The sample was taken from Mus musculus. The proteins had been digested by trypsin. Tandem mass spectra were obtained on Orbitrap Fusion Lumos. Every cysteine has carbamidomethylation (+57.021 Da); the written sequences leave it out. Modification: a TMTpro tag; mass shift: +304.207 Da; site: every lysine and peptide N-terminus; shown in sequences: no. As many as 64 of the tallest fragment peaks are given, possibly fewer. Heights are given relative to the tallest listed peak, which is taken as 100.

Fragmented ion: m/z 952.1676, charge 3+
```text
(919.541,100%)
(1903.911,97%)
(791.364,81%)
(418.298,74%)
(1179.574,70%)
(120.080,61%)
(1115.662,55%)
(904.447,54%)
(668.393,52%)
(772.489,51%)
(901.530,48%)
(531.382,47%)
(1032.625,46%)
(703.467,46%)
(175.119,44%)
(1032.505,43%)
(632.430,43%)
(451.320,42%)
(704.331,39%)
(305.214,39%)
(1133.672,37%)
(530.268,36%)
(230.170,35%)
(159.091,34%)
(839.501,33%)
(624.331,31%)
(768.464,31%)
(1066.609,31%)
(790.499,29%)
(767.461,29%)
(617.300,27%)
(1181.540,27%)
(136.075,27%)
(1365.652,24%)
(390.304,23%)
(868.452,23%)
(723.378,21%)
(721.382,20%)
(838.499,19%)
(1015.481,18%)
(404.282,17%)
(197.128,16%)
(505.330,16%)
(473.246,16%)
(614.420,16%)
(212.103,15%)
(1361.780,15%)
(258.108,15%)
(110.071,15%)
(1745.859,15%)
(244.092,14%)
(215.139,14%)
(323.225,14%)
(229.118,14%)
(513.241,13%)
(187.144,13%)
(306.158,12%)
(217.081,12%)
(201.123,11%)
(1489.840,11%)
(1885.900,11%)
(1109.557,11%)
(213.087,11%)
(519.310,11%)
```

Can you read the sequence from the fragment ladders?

Converting the precursor at m/z 952.1676 (3+) to neutral mass gives 2853.481 Da.

y ladder (C-terminus first), start = water + proton (19.018):
y1 175.119: +156.101 = R
y(n) 473.246: +298.127 = an unread stretch
y(n) 530.268: +57.022 = G
y(n) 617.300: +87.032 = S
y(n) 704.331: +87.031 = S
y(n) 791.364: +87.033 = S
y(n) 904.447: +113.083 = L/I
y(n) 1032.505: +128.058 = Q
y(n) 1179.574: +147.069 = F
y(n) 1365.652: +186.078 = W
Last y ion to whole peptide (MH+): 1488.84 = an unread stretch

b series, N-terminal end first, starting from the mass of a proton (1.007):
b1 418.298: +417.291 = L/I with the terminal +304.21
b2 531.382: +113.084 = L/I
b3 632.430: +101.048 = T
b4 703.467: +71.037 = A
b5 790.499: +87.032 = S
b6 919.541: +129.042 = E
b7 1032.625: +113.084 = L/I
b8 1133.672: +101.047 = T
b10 1361.780: +228.108 = possibly D + L/I, or E + V, or M + P
b11 1489.840: +128.060 = Q

So far the sequence reads LLTASELT(228.108 Da)QWFQLSSSG(298.127 Da)R, with masses in place of the unread parts. Mass does not tell L from I, so L stands for either.

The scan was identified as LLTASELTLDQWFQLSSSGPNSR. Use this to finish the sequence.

LD weighs 228.111, for the gap of 228.108.
PNS weighs 298.128, for the gap of 298.127.
The whole peptide comes to 2853.483 Da, against 2853.481 measured.

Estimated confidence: 0.99
Peak assignments:
175.119: y1 +R
473.246: y4 +PNS
530.268: y5 +G
617.300: y6 +S
704.331: y7 +S
791.364: y8 +S
904.447: y9 +L
1032.505: y10 +Q
1179.574: y11 +F
1365.652: y12 +W
418.298: b1 +L
531.382: b2 +L
632.430: b3 +T
703.467: b4 +A
790.499: b5 +S
919.541: b6 +E
1032.625: b7 +L
1133.672: b8 +T
1361.780: b10 +LD
1489.840: b11 +Q
513.241: y5-NH3
1015.481: y10-NH3
614.420: b3-H2O
772.489: b5-H2O
901.530: b6-H2O
1115.662: b8-H2O
390.304: a1
187.144: internal LT-CO
197.128: internal LT-H2O
201.123: internal LS
212.103: internal PN
215.139: internal LT
217.081: internal SE
229.118: internal LD
244.092: internal DQ
120.080: F immonium
159.091: W immonium
305.214: cleaved tag